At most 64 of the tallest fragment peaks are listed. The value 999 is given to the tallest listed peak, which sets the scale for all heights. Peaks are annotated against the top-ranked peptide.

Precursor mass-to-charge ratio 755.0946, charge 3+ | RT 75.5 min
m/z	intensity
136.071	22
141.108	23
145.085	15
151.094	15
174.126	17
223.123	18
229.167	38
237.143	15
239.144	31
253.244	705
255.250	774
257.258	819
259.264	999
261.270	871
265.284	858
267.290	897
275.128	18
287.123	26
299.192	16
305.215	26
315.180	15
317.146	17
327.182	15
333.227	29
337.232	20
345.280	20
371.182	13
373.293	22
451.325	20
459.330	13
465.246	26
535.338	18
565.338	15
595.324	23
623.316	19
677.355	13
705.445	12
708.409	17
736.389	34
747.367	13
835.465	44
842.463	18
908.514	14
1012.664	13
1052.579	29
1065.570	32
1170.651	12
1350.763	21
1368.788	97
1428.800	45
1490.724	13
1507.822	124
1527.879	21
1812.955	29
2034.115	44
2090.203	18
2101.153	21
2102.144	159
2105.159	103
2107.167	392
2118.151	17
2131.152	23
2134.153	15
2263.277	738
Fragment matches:
451.33	y1 +K(tmtpro)
1012.66	y3 +K(tmtpro)E
535.34	y4++ +G
1428.80	y7 +TEE
1527.88	y8 +V
465.25	b1 +(tmtpro)-C(cam)
623.32	b3 +GT
736.39	b4 +I
835.47	b5 +V
1065.57	b7 +TE
842.46	b10++ +EGK(tmtpro)
1812.96	b11 +E
595.32	a3
2263.28	parent
305.22	intact tag
Candidate: (tmtpro)-C(cam)GTIVTEEGK(tmtpro)EK(tmtpro), fairly high, 90%
Mass error: -4.0 ppm; Matched intensity: 13%; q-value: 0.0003; Order not fixed by the main ion series: G2-T3, T6-E7

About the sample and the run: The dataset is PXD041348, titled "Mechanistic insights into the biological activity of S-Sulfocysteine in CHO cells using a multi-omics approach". The biological material was derived from Cricetulus griseus. Sample details: run type: fraction series; strain: CHO-K1 GS; material: cells; extract: tryptic peptides, high pH reversed-phase fraction; fraction: fraction 2. Digestion of the proteins employed trypsin. Spectrometer: timsTOF Pro.